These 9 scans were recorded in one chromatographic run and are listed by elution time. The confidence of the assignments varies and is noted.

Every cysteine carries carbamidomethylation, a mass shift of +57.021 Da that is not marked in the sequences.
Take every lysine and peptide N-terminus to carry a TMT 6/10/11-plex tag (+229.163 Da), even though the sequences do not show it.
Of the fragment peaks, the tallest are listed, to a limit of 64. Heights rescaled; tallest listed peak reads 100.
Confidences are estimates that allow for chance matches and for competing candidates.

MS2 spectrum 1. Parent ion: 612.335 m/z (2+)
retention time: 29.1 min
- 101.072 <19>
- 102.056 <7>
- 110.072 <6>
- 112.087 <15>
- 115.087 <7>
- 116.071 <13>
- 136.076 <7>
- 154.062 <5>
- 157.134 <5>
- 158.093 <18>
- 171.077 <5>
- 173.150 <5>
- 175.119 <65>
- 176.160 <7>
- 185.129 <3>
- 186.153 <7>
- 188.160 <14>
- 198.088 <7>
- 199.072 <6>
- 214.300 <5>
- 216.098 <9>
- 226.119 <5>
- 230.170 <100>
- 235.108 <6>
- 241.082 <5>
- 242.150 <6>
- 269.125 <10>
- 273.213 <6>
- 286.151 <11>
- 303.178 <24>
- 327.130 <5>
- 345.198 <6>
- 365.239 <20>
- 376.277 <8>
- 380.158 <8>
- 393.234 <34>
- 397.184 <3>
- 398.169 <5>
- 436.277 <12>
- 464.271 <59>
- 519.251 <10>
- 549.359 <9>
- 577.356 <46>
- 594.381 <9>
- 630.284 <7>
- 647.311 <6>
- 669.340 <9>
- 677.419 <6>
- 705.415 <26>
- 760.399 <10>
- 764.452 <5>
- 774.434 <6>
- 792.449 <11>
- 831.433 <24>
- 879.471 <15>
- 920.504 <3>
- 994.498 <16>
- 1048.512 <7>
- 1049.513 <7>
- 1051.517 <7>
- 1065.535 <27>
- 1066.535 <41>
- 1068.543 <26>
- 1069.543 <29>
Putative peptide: YALQSQ(+0.98)QR, 95%
Source protein: 3-ketoacyl-CoA thiolase, mitochondrial (Acaa2, Q8BWT1)
Taxon: Mus musculus
Peak labels: [(230.170, "whole tag"), (175.119, "y1"), (464.271, "b2"), (577.356, "b3"), (393.234, "b1"), (705.415, "b4"), (831.433, "y7"), (303.178, "y2"), (365.239, "a1"), (101.072, "immonium Q"), (158.093, "y1-NH3"), (112.087, "immonium R-NH3"), (436.277, "a2"), (792.449, "b5"), (286.151, "y2-NH3"), (760.399, "y6"), (519.251, "y4"), (549.359, "a3"), (216.098, "QS internal"), (630.284, "y5-NH3"), (198.088, "QS-H2O internal"), (136.076, "immonium Y"), (677.419, "a4"), (647.311, "y5"), (242.150, "LQ internal"), (774.434, "b5-H2O"), (764.452, "a5"), (157.134, "AL-CO internal"), (185.129, "AL internal")]

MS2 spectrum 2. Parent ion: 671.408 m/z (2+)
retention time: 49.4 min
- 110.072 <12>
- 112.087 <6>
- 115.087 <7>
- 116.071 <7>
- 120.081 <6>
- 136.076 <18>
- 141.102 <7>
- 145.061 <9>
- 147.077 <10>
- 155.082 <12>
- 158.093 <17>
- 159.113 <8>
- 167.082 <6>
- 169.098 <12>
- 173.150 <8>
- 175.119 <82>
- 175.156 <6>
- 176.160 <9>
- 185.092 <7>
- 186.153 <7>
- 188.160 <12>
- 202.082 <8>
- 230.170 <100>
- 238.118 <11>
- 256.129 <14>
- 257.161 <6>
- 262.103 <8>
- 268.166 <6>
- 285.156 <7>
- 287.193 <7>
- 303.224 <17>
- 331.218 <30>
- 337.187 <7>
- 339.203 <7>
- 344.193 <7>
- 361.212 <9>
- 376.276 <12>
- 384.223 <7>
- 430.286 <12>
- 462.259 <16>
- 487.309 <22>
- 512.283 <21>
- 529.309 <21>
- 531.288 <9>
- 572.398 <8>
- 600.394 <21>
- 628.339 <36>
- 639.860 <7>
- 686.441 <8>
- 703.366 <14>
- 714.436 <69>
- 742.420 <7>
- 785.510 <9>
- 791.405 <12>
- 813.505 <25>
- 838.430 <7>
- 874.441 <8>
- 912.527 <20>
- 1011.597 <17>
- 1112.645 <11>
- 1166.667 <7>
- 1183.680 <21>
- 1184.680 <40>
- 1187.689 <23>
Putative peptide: TVGLNVPASVR, 99%
Source protein: Cytochrome b-c1 complex subunit Rieske, mitochondrial (Uqcrfs1, Q9CR68)
Taxon: Mus musculus
Peak labels: [(230.170, "whole tag"), (175.119, "y1"), (714.436, "b5"), (331.218, "b1"), (813.505, "b6"), (487.309, "b3"), (512.283, "y5-NH3"), (529.309, "y5"), (600.394, "b4"), (912.527, "y9"), (158.093, "y1-NH3"), (303.224, "a1"), (1011.597, "y10"), (256.129, "PAS internal"), (430.286, "b2"), (238.118, "PAS-H2O internal"), (785.510, "a6"), (572.398, "a4"), (686.441, "a5"), (384.223, "VGLN internal"), (344.193, "y3-NH3"), (742.420, "y7"), (285.156, "GLN internal"), (112.087, "immonium R-NH3"), (268.166, "VPA internal"), (257.161, "y2-NH3")]

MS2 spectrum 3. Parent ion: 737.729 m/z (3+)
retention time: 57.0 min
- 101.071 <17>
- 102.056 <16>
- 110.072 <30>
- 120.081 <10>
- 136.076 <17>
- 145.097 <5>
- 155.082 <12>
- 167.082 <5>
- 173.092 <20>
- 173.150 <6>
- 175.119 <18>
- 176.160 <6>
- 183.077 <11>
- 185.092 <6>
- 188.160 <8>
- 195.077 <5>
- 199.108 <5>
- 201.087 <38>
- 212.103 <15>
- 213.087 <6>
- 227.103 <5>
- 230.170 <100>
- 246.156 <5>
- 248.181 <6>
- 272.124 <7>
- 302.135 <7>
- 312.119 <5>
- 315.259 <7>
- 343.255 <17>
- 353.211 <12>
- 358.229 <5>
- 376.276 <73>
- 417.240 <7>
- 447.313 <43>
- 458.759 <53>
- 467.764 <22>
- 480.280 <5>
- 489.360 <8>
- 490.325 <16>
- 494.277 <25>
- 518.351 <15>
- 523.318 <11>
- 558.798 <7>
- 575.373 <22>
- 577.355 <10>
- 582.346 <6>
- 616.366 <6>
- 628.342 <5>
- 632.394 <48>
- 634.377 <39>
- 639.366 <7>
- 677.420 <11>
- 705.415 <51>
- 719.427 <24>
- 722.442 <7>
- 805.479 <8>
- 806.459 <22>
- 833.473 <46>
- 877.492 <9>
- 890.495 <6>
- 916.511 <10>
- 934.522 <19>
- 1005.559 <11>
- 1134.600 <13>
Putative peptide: LFSGAQTAEAEASSGGAAK, 99%
Source protein: Myosin-2 (Myh2, G3UW82)
Taxon: Mus musculus
Peak labels: [(230.170, "whole tag"), (376.276, "y1"), (705.415, "b5"), (632.394, "y5"), (833.473, "b6"), (447.313, "y2"), (634.377, "b4"), (201.087, "AE internal"), (719.427, "y6"), (575.373, "y4"), (806.459, "y7"), (173.092, "TA internal"), (934.522, "b7"), (101.071, "immonium Q"), (343.255, "b1"), (102.056, "immonium E"), (490.325, "b2"), (518.351, "y3"), (1134.600, "b9"), (155.082, "TA-H2O internal"), (183.077, "AE-H2O internal"), (677.420, "a5"), (1005.559, "b8"), (577.355, "b3"), (120.081, "immonium F"), (916.511, "b7-H2O"), (877.492, "y8"), (805.479, "a6"), (302.135, "TAE internal"), (315.259, "a1"), (272.124, "AEA internal"), (616.366, "b4-H2O"), (145.097, "TA-CO internal")]

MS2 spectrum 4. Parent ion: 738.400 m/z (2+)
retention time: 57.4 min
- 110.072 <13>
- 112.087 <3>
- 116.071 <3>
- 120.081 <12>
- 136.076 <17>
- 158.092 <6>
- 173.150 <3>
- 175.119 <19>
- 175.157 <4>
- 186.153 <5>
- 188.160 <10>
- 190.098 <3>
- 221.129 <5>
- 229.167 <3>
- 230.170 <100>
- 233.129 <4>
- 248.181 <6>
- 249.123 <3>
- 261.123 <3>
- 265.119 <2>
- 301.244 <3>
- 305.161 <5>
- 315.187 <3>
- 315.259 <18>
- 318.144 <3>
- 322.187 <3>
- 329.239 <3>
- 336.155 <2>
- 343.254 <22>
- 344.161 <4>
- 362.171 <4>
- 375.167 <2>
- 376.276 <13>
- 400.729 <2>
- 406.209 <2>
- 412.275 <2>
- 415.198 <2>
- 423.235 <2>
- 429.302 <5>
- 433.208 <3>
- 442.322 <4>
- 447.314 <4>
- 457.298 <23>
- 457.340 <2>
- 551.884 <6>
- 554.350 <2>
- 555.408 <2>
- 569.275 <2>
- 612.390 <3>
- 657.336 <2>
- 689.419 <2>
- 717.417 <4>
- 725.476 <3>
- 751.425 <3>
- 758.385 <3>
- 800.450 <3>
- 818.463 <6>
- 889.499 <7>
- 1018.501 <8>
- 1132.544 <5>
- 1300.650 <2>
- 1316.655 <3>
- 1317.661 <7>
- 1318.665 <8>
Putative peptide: LNPYTAYTFR isolated at M+1, 99%
Source protein: Leukemia inhibitory factor receptor (Lifr, P42703)
Taxon: Mus musculus
Peak labels: [(230.170, "whole tag"), (457.298, "b2"), (343.254, "b1"), (175.119, "y1"), (315.259, "a1"), (136.076, "immonium Y"), (120.081, "immonium F"), (1018.501, "y8"), (889.499, "b6"), (158.092, "y1-NH3"), (818.463, "b5"), (429.302, "a2"), (305.161, "y2-NH3"), (1132.544, "y9"), (221.129, "TF-CO internal"), (233.129, "PY-CO internal"), (362.171, "PYT internal"), (717.417, "b4"), (344.161, "PYT-H2O internal"), (800.450, "b5-H2O"), (322.187, "y2"), (261.123, "PY internal"), (318.144, "YTA-H2O internal"), (112.087, "immonium R-NH3"), (433.208, "PYTA internal"), (758.385, "y6"), (249.123, "TF internal"), (554.350, "b3"), (569.275, "y4-NH3"), (689.419, "a4"), (657.336, "y5"), (265.119, "YT internal"), (423.235, "y3"), (375.167, "NPY internal"), (406.209, "y3-NH3"), (336.155, "YTA internal")]

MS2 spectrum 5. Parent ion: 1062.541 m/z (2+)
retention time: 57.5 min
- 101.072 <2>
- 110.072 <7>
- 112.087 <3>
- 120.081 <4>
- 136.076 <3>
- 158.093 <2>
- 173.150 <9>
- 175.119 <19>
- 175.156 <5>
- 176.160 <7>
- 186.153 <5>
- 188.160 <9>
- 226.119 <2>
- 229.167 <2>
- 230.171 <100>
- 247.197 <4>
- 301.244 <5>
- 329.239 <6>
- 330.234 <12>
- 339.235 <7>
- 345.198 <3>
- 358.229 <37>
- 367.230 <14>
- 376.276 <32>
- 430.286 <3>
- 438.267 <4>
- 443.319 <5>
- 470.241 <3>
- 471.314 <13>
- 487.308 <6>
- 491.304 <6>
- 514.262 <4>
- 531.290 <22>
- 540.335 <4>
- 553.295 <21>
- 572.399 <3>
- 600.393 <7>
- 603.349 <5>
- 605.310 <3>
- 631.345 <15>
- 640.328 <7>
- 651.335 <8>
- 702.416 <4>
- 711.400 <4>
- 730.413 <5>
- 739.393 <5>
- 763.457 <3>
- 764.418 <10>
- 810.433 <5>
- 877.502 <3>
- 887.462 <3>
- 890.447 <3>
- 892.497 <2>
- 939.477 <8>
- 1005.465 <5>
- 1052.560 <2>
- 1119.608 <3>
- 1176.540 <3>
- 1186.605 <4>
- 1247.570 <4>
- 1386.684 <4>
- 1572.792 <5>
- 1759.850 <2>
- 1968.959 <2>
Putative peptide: QICVCDNGAILCDK, 99%
Source protein: Collagen alpha-2(V) chain (Col5a2, Q3U962)
Taxon: Mus musculus
Peak labels: [(230.171, "whole tag"), (358.229, "b1"), (376.276, "y1"), (631.345, "b3"), (471.314, "b2"), (330.234, "a1"), (764.418, "y4"), (651.335, "y3"), (491.304, "y2"), (443.319, "a2"), (1005.465, "b6"), (730.413, "b4"), (603.349, "a3"), (1247.570, "b9"), (702.416, "a4"), (1176.540, "b8"), (1119.608, "y8"), (890.447, "b5"), (877.502, "y5"), (101.072, "immonium Q")]

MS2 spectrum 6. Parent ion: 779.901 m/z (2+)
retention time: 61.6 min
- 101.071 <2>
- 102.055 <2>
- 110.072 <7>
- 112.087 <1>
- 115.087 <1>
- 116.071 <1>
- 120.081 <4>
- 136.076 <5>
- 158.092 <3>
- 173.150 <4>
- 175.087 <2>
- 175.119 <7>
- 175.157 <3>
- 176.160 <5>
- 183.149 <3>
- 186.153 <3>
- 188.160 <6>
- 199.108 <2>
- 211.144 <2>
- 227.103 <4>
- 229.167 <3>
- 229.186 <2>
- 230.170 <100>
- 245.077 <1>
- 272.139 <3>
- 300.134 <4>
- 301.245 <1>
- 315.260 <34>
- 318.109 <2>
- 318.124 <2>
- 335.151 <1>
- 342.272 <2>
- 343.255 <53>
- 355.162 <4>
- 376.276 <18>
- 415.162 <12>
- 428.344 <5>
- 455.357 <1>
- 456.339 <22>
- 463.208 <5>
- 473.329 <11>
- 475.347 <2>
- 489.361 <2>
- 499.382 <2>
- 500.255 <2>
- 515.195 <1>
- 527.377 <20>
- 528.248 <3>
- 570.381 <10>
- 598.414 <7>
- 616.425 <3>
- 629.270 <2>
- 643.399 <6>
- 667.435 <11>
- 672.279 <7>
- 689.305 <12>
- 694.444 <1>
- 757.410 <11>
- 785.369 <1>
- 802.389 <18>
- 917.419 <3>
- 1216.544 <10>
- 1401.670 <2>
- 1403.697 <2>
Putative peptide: LPW(+15.99)DIPEQCR, 45%; or LP(+15.99)WDIPEQCR, 25%; or something else, 30%
Localization is not certain.
Peak labels (first sequence): [(230.170, "whole tag"), (343.255, "b1"), (315.260, "a1"), (802.389, "y6"), (415.162, "PW(+15.99)D internal"), (689.305, "y5"), (757.410, "b4"), (1216.544, "y9"), (175.119, "y1"), (672.279, "y5-NH3"), (463.208, "y3"), (355.162, "PEQ internal"), (528.248, "PW(+15.99)DI internal"), (917.419, "y7"), (158.092, "y1-NH3"), (102.055, "immonium E"), (318.124, "y2-NH3"), (101.071, "immonium Q"), (335.151, "y2"), (785.369, "y6-NH3"), (515.195, "PEQC internal"), (112.087, "immonium R-NH3")]

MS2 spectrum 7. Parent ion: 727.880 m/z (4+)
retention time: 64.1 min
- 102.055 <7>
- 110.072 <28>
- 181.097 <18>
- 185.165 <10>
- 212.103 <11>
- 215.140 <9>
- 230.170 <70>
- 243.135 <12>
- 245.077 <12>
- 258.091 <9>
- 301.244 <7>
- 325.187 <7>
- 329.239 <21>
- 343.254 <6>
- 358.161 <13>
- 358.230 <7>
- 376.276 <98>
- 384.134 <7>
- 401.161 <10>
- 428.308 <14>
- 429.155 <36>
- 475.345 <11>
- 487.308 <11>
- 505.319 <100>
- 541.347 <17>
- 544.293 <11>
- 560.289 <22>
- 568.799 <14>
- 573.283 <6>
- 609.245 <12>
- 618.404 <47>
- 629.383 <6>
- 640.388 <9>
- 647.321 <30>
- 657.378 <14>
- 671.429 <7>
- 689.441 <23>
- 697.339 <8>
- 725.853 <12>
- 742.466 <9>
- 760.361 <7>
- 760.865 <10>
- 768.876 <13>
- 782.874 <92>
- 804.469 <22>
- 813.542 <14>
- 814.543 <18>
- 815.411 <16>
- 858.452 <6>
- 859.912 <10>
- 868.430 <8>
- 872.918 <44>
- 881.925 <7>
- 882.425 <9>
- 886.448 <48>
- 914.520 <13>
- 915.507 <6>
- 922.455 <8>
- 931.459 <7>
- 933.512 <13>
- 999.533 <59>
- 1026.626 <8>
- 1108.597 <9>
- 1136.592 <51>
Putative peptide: NSESPAAIHPCGNPTVIEDALEK isolated at M+1, 99%
Source protein: Leiomodin-2 (Lmod2, Q3UHZ5)
Taxon: Mus musculus
Peak labels: [(505.319, "y2"), (376.276, "y1"), (782.874, "b13(2+)"), (230.170, "whole tag"), (999.533, "b8"), (1136.592, "b9"), (886.448, "b7"), (618.404, "y3"), (872.918, "b15-H2O(2+)"), (429.155, "PCGN internal"), (647.321, "b4"), (110.072, "immonium H"), (689.441, "y4"), (560.289, "b3"), (804.469, "y5"), (815.411, "b6"), (568.799, "b9(2+)"), (933.512, "y6"), (358.161, "IED internal"), (243.135, "IE internal"), (245.077, "ED internal"), (725.853, "b12(2+)"), (212.103, "NP internal"), (487.308, "y2-H2O"), (1108.597, "a9"), (258.091, "PC internal"), (882.425, "b15(2+) iso1"), (215.140, "IE-CO internal"), (868.430, "b7-H2O"), (697.339, "b11(2+)"), (922.455, "b16-H2O(2+)"), (881.925, "b15(2+)"), (102.055, "immonium E"), (931.459, "b16(2+)"), (671.429, "y4-H2O"), (915.507, "y6-H2O"), (858.452, "a7")]

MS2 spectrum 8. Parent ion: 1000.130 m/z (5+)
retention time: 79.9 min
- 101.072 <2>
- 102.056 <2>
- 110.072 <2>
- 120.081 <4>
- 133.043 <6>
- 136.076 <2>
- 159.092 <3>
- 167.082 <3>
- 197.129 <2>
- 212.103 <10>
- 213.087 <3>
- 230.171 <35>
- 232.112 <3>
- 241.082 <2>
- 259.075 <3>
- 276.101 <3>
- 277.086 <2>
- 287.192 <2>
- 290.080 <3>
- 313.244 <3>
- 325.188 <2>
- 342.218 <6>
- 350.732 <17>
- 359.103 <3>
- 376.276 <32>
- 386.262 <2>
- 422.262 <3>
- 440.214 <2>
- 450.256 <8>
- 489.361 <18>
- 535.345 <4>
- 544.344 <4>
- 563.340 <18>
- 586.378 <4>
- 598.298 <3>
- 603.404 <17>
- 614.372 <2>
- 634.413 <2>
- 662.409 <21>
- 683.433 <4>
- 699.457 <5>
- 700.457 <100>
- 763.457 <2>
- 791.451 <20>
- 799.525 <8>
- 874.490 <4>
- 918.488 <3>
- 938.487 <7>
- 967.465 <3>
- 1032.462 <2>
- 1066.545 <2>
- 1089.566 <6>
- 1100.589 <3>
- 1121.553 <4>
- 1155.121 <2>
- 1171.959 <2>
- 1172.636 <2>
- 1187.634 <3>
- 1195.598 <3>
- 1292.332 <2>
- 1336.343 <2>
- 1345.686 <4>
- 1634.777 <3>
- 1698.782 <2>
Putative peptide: GYIVEM(+15.99)QEEGTTDWKPVNEPDKLLTACECVVPNLK isolated at M+1, 85%; or GYIVEM(+15.99)QEEGTTDWKPVN(+0.98)EPDKLLTACECVVPNLK, 5%
Deamidation and a 13C precursor both add about 1 Da.
Source protein: Titin (Ttn, A2ASS6)
Taxon: Mus musculus
Peak labels (first sequence): [(700.457, "y4"), (230.171, "whole tag"), (376.276, "y1"), (662.409, "b4"), (791.451, "b5"), (563.340, "b3"), (489.361, "y2"), (603.404, "y3"), (350.732, "y4(2+)"), (212.103, "PN internal"), (799.525, "y5"), (450.256, "b2"), (938.487, "b6"), (342.218, "y4-NH3(2+)"), (133.043, "immonium C(cam)"), (699.457, "DKLL internal"), (586.378, "y3-NH3"), (544.344, "WK internal"), (1121.553, "b15(2+)"), (535.345, "a3"), (874.490, "b6-CH4SO"), (683.433, "y4-NH3"), (1634.777, "b13-CH4SO"), (259.075, "EM(+15.99)-H2O internal"), (276.101, "M(+15.99)Q internal"), (290.080, "CE internal"), (422.262, "a2"), (159.092, "immonium W"), (213.087, "PD internal"), (1195.598, "b8"), (1698.782, "b13"), (136.076, "immonium Y"), (197.129, "PV internal"), (1066.545, "b7"), (102.056, "immonium E"), (634.413, "a4"), (763.457, "a5"), (287.192, "b1"), (101.072, "immonium Q"), (325.188, "PNL internal"), (440.214, "PVNE internal"), (277.086, "EM(+15.99) internal")]

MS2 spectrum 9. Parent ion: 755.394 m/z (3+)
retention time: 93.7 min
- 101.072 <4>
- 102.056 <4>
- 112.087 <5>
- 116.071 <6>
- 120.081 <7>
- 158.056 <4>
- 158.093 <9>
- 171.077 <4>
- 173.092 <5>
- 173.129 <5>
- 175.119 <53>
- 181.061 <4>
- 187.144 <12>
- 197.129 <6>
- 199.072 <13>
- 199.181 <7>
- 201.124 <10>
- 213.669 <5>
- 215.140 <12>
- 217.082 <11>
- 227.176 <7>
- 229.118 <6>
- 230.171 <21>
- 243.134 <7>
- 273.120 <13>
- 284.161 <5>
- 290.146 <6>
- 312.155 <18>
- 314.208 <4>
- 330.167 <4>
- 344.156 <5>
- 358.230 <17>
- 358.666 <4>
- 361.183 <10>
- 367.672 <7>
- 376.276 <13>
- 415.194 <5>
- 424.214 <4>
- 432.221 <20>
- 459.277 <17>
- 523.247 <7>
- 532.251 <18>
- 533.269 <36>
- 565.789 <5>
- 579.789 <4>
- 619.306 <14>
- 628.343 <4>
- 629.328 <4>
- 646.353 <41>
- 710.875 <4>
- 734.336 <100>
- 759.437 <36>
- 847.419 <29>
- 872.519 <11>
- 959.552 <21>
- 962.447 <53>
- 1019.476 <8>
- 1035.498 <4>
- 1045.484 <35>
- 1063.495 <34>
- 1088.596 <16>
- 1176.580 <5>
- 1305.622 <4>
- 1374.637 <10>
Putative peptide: QTCDLDTLESLLLTAADR, 99%
Source protein: UDP-glucose:glycoprotein glucosyltransferase 1 (Uggt1, Q6P5E4)
Taxon: Mus musculus
Peak labels: [(734.336, "b4"), (175.119, "y1"), (962.447, "b6"), (646.353, "y6"), (533.269, "y5"), (759.437, "y7"), (1045.484, "b7-H2O"), (1063.495, "b7"), (847.419, "b5"), (959.552, "y9"), (230.171, "whole tag"), (432.221, "y4"), (312.155, "LDT-H2O internal"), (358.230, "b1"), (459.277, "b2"), (1088.596, "y10"), (619.306, "b3"), (273.120, "y2-NH3"), (199.072, "DT-H2O internal"), (215.140, "TL internal"), (187.144, "TL-CO internal"), (217.082, "DT internal"), (872.519, "y8"), (201.124, "SL internal"), (361.183, "y3"), (1374.637, "b10-H2O"), (158.093, "y1-NH3"), (199.181, "LL-CO internal"), (227.176, "LL internal"), (243.134, "LE internal"), (197.129, "TL-H2O internal"), (229.118, "DL internal"), (290.146, "y2"), (173.129, "SL-CO internal"), (344.156, "y3-NH3"), (112.087, "immonium R-NH3"), (173.092, "TA internal"), (415.194, "y4-NH3"), (1176.580, "b8"), (101.072, "immonium Q"), (314.208, "SLL internal"), (330.167, "LDT internal"), (102.056, "immonium E"), (1035.498, "a7"), (628.343, "y6-H2O"), (629.328, "y6-NH3"), (1305.622, "b9")]

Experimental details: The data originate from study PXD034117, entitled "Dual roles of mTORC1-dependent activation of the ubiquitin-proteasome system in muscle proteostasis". Organism of origin: Mus musculus. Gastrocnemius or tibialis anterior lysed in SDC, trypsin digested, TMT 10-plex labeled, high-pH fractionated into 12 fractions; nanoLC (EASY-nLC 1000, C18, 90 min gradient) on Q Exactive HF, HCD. The peptides come from proteins digested with trypsin. Data acquired on Q Exactive HF.